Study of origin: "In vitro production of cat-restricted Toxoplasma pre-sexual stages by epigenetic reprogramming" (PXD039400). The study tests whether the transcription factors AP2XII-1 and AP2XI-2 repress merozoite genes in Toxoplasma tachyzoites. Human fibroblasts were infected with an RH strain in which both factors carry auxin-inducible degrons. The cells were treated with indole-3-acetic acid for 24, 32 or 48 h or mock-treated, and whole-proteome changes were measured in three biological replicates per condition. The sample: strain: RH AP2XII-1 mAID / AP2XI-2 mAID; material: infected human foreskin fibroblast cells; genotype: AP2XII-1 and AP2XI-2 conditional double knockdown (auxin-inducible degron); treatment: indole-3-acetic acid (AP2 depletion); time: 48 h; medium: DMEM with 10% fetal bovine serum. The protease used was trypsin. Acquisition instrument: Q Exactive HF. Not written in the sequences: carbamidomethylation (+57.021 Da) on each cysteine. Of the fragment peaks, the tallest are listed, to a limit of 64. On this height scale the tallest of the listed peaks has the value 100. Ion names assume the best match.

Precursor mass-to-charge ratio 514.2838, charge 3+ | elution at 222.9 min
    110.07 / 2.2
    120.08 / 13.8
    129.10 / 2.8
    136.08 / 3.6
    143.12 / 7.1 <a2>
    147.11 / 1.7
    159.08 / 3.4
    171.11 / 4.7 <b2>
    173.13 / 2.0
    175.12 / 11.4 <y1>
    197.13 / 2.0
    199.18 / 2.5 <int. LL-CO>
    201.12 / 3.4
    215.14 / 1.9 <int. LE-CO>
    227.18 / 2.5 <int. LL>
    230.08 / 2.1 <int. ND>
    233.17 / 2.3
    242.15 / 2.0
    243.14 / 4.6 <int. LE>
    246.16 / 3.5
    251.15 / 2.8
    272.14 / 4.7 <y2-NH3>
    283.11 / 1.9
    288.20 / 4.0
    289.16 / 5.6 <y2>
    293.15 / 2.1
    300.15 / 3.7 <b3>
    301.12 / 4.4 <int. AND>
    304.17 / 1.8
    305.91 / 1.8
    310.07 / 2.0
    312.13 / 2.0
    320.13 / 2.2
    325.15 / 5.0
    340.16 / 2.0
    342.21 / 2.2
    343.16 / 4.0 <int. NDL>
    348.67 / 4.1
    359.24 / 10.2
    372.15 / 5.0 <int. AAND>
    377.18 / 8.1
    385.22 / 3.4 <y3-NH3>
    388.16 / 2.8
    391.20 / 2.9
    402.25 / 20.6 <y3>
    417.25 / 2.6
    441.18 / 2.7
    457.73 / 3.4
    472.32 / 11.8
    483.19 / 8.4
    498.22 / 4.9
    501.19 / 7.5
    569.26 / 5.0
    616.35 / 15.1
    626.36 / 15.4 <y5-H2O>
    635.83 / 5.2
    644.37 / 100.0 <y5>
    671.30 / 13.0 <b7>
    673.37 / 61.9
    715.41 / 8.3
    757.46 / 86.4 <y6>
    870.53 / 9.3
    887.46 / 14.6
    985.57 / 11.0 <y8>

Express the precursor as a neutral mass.
1539.830 Da, found by subtracting 1.00728 from the m/z and multiplying the difference by 3.

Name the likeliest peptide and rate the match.
AVEAANDLLEIINR (confidence 99%)

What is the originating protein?
ATP-binding cassette protein subfamily B member 1 (BN1205_074080, A0A0F7V2P0, Toxoplasma gondii), residues 357 to 370.

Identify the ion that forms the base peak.
Peak m/z 644.37 -> y5: the last 5 residues (EIINR), charge 1+.